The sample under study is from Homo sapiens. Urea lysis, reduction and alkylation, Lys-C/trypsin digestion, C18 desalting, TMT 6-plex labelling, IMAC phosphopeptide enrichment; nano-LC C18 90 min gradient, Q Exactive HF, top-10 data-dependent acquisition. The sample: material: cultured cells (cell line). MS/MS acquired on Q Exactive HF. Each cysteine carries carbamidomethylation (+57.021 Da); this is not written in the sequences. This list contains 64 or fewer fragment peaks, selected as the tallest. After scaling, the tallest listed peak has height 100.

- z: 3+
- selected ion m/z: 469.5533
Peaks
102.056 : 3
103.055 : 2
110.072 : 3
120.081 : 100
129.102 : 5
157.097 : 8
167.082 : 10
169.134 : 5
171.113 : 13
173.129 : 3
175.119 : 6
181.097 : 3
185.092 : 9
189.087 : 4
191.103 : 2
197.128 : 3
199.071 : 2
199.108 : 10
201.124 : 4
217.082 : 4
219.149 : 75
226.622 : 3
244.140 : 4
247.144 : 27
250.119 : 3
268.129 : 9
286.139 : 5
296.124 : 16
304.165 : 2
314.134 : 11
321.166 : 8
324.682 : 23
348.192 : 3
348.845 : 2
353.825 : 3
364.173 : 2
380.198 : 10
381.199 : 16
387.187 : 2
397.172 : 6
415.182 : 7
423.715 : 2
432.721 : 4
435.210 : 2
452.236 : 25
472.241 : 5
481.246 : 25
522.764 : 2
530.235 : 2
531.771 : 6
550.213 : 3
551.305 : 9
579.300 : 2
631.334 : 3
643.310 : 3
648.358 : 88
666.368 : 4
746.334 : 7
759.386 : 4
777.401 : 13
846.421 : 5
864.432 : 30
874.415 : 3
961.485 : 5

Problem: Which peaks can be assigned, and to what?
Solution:
y1: 175.119
y4: 550.213
y6: 746.334
y9(2+): 530.235
y9(3+): 353.825
b2: 247.144
b3: 348.192
y2-H3PO4: 244.140
y3-H3PO4: 381.199
y3-H3PO4(2+): 191.103
y4-H3PO4: 452.236
y4-H3PO4(2+): 226.622
y5-H3PO4: 551.305
y6-H3PO4: 648.358
y6-H3PO4(2+): 324.682
y7-H3PO4: 777.401
y8-H3PO4: 864.432
y8-H3PO4(2+): 432.721
y9-H3PO4: 961.485
y9-H3PO4(2+): 481.246
y10-H3PO4(2+): 531.771
b6-H2O: 643.310
a2: 219.149
int PS-CO: 157.097
int PS-H2O: 167.082
int PV-CO: 169.134
int VA: 171.113
int VT-CO: 173.129
int TP-H2O: 181.097
int PS: 185.092
int SE-CO: 189.087
int PV: 197.128
int SE-H2O: 199.071
int TP: 199.108
int VT: 201.124
int SE: 217.082
int TPS-H2O: 268.129
int TPS: 286.139
int PSE-H2O: 296.124
int PSE: 314.134
int TPSE: 415.182
immonium E: 102.056
immonium H: 110.072
immonium F: 120.081

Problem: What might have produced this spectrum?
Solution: FVTPSEPVAHS[Phospho]R (secure, 99%)